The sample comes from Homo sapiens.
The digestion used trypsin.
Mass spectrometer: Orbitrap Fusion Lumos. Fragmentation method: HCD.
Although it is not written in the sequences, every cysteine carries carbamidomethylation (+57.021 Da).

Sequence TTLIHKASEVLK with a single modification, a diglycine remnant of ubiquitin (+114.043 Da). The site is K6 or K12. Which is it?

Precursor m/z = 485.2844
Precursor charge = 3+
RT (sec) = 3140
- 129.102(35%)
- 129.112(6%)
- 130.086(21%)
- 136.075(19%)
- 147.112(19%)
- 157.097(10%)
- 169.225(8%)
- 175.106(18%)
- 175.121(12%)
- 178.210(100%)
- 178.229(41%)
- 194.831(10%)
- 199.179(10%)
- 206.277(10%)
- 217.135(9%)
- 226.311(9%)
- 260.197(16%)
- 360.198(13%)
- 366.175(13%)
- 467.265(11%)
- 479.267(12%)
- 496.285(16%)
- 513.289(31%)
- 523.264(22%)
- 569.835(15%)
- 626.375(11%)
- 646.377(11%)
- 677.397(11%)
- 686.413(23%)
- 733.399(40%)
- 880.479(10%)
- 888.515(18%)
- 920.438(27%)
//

The peptide is TTLIHK(gg)ASEVLK; the site is K6. With the modification on K6 there is a fit to y(1) at 147.112, y(2) at 260.197 and y(6) at 646.377; with it on K12 there is not.

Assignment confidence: 99%
Ion assignments: 129.102 = y(1)-H2O, 513.289 = y(8)++, 130.086 = y(1)-NH3, 147.112 = y(1), 888.515 = y(7), 175.106 = a(2), 260.197 = y(2), 569.835 = y(9)++, 626.375 = y(10)++, 646.377 = y(6)